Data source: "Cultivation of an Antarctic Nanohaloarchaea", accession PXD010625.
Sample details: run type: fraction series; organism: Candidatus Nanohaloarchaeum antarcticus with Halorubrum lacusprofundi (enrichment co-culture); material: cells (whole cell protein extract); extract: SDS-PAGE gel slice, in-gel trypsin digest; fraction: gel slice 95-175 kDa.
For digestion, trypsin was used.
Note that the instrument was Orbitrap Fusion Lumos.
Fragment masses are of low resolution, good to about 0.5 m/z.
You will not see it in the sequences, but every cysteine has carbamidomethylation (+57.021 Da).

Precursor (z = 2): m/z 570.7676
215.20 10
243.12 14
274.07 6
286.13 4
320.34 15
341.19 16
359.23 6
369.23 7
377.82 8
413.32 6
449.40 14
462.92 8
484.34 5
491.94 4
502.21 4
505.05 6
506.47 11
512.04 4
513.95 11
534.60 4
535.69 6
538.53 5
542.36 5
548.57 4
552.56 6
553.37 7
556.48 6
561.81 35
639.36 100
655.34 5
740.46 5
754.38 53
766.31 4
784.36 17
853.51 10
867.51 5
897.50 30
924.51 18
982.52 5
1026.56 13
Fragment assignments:
413.32: y3 +THR
542.36: y4 +E
639.36: y5 +P
320.34: y5^2
754.38: y6 +D
377.82: y6^2
867.51: y7 +I
924.51: y8 +G
462.92: y8^2
506.47: y9^2 +S
274.07: b3 +ESG
502.21: b5 +ID
369.23: b4-18
359.23: a4
561.81: precursor-18^2
Peptide: ESGIDPETHR
Probability: 99%
Mods: none
Formula: C46H73N15O19
Calculated monoisotopic mass: 1139.5207 Da
Measured neutral mass: 1139.521 Da